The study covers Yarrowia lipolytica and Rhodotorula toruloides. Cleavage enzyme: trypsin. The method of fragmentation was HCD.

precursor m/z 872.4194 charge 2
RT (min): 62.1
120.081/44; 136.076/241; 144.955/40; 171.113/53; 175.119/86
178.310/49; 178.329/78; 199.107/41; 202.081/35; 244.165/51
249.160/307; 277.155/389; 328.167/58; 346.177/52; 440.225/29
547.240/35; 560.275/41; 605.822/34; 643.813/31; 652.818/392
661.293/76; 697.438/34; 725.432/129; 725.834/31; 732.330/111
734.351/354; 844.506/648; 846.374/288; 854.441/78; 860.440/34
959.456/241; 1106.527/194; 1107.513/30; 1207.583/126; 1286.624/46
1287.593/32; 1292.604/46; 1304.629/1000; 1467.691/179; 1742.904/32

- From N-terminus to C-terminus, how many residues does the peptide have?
  It contains 14 residues.

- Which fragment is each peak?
  immonium F (120.081); immonium Y (136.076); int(PT-CO) (171.113); y1 (175.119); int(PT) (199.107); a2 (249.160); b2 (277.155); int(PTF-H2O) (328.167); int(PTF) (346.177); b3 (440.225); y11-H2O^2+ (643.813); y11^2+ (652.818); y5 (661.293); y12-NH3^2+ (725.834); y6 (732.330); y12^2+ (734.351); y7 (846.374); y8 (959.456); y9 (1106.527); y10 (1207.583); y11-H2O (1286.624); y11-NH3 (1287.593); y11 (1304.629); y12 (1467.691)

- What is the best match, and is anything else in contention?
  IYYPTFINANQEDR [confident, 99%]

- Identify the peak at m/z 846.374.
  The signal at m/z 846.374 corresponds to y7, namely the last 7 residues (NANQEDR), charge 1+.